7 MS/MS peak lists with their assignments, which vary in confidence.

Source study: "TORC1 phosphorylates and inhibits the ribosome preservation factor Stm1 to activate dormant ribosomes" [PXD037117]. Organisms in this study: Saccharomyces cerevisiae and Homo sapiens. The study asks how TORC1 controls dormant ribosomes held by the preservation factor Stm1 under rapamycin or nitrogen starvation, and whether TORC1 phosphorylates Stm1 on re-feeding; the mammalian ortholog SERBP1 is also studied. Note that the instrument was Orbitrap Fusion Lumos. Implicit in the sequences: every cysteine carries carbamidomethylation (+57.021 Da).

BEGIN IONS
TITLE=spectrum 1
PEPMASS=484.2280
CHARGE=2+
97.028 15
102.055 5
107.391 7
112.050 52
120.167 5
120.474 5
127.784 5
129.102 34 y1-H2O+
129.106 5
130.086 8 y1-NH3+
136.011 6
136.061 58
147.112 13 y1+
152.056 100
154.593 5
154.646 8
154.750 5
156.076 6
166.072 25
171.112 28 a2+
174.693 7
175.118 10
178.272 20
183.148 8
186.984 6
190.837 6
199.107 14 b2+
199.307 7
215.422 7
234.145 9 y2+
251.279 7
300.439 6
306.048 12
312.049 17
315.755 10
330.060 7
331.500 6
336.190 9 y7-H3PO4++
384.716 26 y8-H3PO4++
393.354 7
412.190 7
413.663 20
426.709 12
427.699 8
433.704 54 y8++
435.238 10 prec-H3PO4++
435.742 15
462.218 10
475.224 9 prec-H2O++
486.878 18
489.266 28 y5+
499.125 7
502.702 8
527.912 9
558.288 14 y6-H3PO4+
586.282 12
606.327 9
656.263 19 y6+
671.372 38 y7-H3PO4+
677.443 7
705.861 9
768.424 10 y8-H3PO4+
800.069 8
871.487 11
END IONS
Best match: TPIS[+79.9663]PGTSK
Match probability: 99%
Stretches of unproven order: P5-T7

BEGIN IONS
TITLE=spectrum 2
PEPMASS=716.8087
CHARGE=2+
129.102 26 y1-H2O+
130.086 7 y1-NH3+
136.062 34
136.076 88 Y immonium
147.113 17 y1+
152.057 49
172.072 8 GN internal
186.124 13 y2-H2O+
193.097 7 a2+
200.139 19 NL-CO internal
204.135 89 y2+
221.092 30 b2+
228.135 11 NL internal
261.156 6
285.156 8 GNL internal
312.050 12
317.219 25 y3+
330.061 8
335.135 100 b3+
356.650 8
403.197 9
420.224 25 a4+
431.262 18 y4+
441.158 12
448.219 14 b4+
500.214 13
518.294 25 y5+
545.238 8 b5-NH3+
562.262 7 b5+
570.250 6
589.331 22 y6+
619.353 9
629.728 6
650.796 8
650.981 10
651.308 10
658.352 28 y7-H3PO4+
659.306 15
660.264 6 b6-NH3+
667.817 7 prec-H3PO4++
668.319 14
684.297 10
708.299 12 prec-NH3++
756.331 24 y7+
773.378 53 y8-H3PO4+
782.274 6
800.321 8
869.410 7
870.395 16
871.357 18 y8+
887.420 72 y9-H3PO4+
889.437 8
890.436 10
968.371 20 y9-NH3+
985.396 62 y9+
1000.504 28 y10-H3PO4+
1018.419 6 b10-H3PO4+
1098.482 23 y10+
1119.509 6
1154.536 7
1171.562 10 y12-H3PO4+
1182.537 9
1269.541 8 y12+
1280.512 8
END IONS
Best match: YGNLNDS[+79.9663]ASNIGK
Match probability: 98%
Stretches of unproven order: none

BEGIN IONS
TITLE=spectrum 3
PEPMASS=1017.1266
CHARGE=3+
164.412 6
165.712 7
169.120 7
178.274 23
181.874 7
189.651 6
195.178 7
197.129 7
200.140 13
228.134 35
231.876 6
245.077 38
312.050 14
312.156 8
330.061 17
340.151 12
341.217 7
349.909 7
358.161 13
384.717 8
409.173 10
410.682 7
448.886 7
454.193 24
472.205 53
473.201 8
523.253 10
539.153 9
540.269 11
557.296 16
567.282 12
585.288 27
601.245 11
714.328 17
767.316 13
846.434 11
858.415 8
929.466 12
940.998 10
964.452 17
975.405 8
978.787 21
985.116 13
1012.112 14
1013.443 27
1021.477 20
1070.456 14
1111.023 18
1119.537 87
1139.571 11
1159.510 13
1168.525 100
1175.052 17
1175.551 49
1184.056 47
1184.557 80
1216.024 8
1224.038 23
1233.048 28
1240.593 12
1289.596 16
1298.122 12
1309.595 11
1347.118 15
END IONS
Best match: unassigned

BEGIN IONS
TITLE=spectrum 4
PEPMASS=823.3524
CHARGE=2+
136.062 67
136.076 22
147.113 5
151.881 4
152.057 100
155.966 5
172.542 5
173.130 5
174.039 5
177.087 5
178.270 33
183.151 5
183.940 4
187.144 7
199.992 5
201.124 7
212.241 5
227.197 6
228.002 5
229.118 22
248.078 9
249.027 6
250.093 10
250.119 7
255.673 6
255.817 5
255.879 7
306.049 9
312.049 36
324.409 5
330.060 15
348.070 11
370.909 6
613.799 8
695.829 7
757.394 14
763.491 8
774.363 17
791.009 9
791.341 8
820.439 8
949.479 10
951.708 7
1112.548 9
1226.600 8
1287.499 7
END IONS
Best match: no peptide assigned

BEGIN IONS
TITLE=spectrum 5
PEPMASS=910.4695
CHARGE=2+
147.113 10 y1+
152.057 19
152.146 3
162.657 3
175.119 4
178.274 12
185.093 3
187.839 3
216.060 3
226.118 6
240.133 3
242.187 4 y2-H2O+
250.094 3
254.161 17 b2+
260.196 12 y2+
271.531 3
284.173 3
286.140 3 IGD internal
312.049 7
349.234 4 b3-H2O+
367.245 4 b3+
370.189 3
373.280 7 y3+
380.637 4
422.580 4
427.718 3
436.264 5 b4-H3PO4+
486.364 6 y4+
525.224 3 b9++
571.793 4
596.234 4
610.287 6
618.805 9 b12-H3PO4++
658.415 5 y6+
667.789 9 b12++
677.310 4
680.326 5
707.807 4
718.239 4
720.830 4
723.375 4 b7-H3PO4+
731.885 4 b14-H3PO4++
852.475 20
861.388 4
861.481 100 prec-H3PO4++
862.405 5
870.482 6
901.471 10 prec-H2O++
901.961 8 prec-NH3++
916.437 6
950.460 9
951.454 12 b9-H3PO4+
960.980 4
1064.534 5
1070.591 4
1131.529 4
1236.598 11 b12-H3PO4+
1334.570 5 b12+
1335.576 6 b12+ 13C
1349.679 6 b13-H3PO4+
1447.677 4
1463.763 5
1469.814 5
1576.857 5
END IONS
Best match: RPLS[+79.9663]AESNNIGDILLK
Match probability: 55%
Next best: RPLSAES[+79.9663]NNIGDILLK - 40%
The doubt is over which residue is modified.

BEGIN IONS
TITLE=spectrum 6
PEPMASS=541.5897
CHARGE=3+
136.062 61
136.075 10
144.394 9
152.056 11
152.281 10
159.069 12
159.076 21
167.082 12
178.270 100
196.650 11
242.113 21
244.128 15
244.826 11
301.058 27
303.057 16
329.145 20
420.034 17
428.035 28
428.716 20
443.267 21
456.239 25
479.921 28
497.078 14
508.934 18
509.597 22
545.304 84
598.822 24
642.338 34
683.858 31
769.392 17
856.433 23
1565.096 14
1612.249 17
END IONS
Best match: unknown

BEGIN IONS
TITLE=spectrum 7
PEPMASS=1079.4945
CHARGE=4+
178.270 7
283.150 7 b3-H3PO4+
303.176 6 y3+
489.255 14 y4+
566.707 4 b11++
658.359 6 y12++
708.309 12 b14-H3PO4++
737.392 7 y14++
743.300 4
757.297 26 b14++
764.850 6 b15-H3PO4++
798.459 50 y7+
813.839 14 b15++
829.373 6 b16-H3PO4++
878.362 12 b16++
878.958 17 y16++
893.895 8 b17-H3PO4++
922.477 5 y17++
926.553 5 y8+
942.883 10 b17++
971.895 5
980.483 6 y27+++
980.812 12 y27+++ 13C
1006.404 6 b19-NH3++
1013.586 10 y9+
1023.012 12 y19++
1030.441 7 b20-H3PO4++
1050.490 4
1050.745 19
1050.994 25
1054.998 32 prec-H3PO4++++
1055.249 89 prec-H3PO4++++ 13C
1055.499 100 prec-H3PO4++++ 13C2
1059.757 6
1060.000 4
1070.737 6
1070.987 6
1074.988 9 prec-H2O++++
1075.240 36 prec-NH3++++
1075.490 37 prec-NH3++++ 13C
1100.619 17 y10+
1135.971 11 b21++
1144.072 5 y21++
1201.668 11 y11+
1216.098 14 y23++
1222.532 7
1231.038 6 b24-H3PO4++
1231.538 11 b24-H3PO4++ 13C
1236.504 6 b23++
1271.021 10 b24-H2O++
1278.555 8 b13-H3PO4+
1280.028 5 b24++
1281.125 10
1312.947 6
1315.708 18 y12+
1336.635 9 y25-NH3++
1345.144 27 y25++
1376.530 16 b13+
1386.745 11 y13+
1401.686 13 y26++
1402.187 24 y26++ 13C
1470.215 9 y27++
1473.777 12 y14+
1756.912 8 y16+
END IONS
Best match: RGS[+79.9663]MSSSSGNTMLHIEEGSEISNSPWSANTSSKPLVWGAR
Match probability: 30%
Next best: RGSMS[+79.9663]SSSGNTMLHIEEGSEISNSPWSANTSSKPLVWGAR - 15%; RGSMSS[+79.9663]SSGNTMLHIEEGSEISNSPWSANTSSKPLVWGAR - 15%; RGSMSSS[+79.9663]SGNTMLHIEEGSEISNSPWSANTSSKPLVWGAR - 15%
The doubt is over which residue is modified.